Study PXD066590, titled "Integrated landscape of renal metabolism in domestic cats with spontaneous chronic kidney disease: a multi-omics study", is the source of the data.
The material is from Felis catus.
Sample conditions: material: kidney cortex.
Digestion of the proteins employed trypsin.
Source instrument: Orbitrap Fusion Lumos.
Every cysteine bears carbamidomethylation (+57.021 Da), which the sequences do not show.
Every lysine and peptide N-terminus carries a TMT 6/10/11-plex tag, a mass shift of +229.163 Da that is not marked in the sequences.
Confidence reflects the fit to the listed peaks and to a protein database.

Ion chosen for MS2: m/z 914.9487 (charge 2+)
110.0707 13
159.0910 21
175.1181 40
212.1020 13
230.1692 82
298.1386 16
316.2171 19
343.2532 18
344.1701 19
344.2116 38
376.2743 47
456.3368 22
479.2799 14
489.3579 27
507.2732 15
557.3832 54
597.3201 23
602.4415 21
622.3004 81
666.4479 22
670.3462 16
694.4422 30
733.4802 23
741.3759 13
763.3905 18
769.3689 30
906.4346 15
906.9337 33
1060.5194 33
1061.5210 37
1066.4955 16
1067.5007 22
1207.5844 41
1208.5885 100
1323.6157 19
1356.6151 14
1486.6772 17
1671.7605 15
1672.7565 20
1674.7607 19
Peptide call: NYDFPAEMTGLWR
Confidence: 0.99
Precursor mass error: +0.6 ppm; Cleavages seen: 6 of 12; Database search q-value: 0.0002; Protein: Chloride intracellular channel protein (CLIC5, A0ABI7Z8C3); Protein positions: 391-403; Taxon: Felis catus; Precursor neutral mass: 1827.883 Da; Order not fixed by the main ion series: P5-E7, M8-W12
Ion assignments:
230.1692,cleaved tag
622.3004,b3
1207.5844,y10
175.1181,y1
344.2116,b1
1061.5210,y9 isotope
906.9337,prec-NH3²⁺ isotope
1060.5194,y9
769.3689,b4
159.0910,imm(W)
344.1701,y2-NH3
316.2171,a1
763.3905,y6
1066.4955,b7
298.1386,internal PAE
906.4346,prec-NH3²⁺
507.2732,b2
479.2799,a2
741.3759,a4